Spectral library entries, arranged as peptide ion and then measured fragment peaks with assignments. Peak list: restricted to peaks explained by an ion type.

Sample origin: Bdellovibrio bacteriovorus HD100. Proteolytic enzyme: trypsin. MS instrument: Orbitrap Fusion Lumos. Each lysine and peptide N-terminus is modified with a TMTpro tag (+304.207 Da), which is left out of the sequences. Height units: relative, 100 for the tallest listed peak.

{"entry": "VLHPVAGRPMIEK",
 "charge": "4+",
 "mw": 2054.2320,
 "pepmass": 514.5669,
 "m_z": [110.071,235.118,251.150,285.167,305.214,327.716,376.241,376.288,384.235,404.283,451.320,467.944,481.287,489.371,517.366,559.342,567.833,580.361,603.353,626.431,652.887,654.426,701.413,769.947,770.448,921.538],
 "abundance": [50,2,2,3,6,12,2,14,2,65,7,8,6,6,100,4,7,8,67,18,44,22,67,3,3,9],
 "ann": ["immonium H","HP internal","LH internal","AGR internal","tag ion","b3++","b4++","a1","VAGR internal","b1","y1","y10+++","PVAGR internal","a2","b2","b8-NH3++","y7++","y2","y8++","a3","y9++","b3","y10++","y11++","y11++ isotope","y5"]}
Confidence: 99%

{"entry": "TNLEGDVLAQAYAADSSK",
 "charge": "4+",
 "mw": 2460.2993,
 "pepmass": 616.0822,
 "m_z": [136.075,200.103,235.107,258.108,271.140,284.087,302.098,305.214,306.144,313.186,406.261,451.320,503.280,520.304,538.352,605.393,625.383,633.389,722.397,740.410,762.431,793.436,811.447,819.452,882.485,934.479,1033.547,1045.546,1116.585,1146.634],
 "abundance": [18,16,16,6,15,6,8,11,9,12,13,66,6,100,60,12,45,78,8,36,19,6,34,7,22,98,32,12,7,6],
 "ann": ["immonium Y","AQ internal","AY internal","AAD internal","AQA internal","EGD-H2O internal","EGD internal","tag ion","AYA internal","LAQ internal","b1","y1","b2-NH3","b2","y2","a3","y3","b3","y4-H2O","y4","b4","y5-H2O","y5","b5","y6","b6","b7","y7","y8","b8"]}
Confidence: 99%

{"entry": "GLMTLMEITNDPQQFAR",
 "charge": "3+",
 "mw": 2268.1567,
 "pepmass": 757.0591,
 "m_z": [175.119,215.138,226.118,246.156,261.090,354.176,373.700,393.224,475.320,521.282,606.360,649.339,689.397,707.408,746.392,792.491,802.480,820.489,861.417,951.529,975.462,1059.492,1076.506,1080.575,1189.587,1190.589],
 "abundance": [9,7,4,8,12,9,10,6,16,8,24,7,34,62,100,5,11,53,9,7,13,4,25,21,7,7],
 "ann": ["y1","TL internal","PQ internal","y2","ME internal","PQQ internal","y6++","y3","b2","y4","b3","y5","b4-H2O","b4","y6","a5","b5-H2O","b5","y7","b6","y8","y9-NH3","y9","b7","y10","y10 isotope"]}
Confidence: 99%

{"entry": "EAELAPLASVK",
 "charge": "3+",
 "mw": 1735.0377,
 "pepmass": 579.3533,
 "m_z": [183.149,211.144,275.699,282.181,305.215,369.213,402.272,406.263,434.257,451.320,459.800,505.293,550.388,606.342,619.409,634.336,637.420,690.447,708.457,719.426,729.409,747.419,790.463,800.446,818.456,821.539,918.588],
 "abundance": [27,18,2,17,5,6,2,2,14,83,7,13,22,6,4,82,49,5,37,7,4,64,6,7,100,7,7],
 "ann": ["PL-CO internal","PL internal","y2++","LAP internal","tag ion","PLAS internal","y5-H2O++","a1","b1","y1","y6++","b2","y2","a3","y3-H2O","b3","y3","y4-H2O","y4","a4","b4-H2O","b4","a5","b5-H2O","b5","y5","y6"]}
Confidence: 99%